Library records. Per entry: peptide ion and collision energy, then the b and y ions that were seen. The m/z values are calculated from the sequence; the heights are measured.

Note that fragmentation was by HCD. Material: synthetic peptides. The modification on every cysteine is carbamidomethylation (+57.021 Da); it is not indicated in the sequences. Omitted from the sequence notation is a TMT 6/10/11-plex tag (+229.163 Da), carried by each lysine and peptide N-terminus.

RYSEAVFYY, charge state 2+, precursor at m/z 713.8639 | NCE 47
182.081 [13] y1
345.145 [7] y2
383.208 [72] b4++
386.271 [23] b1
418.727 [29] b5++
468.261 [6] b6++
549.335 [4] b2
636.367 [11] b3
765.409 [100] b4
836.446 [46] b5
935.515 [9] b6

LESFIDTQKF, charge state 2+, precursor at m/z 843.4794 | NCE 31
343.254 [28] b1
472.297 [37] b2
523.344 [22] y2
559.329 [24] b3
651.403 [13] y3
706.397 [34] b4
752.450 [93] y4
760.940 [74] b9++
819.481 [30] b5
867.477 [41] y5
934.508 [100] b6
980.561 [26] y6
1035.556 [11] b7
1127.630 [19] y7
1163.615 [17] b8
1214.662 [42] y8
1343.704 [40] y9

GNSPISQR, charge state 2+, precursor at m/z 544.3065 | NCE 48
175.119 [76] y1
287.192 [17] b1
303.178 [8] y2
390.210 [10] y3
401.235 [30] b2
488.267 [100] b3
585.319 [7] b4
600.346 [16] y5
687.378 [8] y6
698.403 [14] b5
785.435 [7] b6

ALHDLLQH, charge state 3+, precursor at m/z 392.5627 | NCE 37
156.077 [57] y1
276.179 [33] b3++
284.135 [2] y2
301.207 [59] b1
333.692 [100] b4++
390.234 [8] b5++
397.219 [3] y3
414.291 [78] b2
510.303 [1] y4
551.350 [4] b3
625.330 [1] y5
666.377 [15] b4
779.461 [3] b5

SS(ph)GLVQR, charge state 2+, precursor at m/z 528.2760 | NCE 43
175.119 [100] y1
303.178 [6] y2
317.202 [10] b1
370.179 [5] y6++
402.246 [6] y3
484.201 [2] b2
541.222 [3] b3
572.352 [11] y5
654.306 [7] b4

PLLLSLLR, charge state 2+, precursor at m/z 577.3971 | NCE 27
175.119 [100] y1
288.203 [7] y2
440.307 [17] b2
553.391 [25] b3
601.403 [21] y5
666.475 [16] b4
714.487 [12] y6
753.507 [16] b5
866.591 [32] b6
979.675 [33] b7

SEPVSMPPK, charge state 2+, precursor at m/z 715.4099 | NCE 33
317.202 [13] b1
376.276 [24] y1
446.245 [57] b2
473.328 [14] y2
543.298 [5] b3
570.381 [100] y3
642.366 [14] b4
729.398 [29] b5
788.454 [13] y5
860.439 [41] b6
887.522 [3] y6
957.491 [2] b7
984.575 [36] y7
1113.618 [2] y8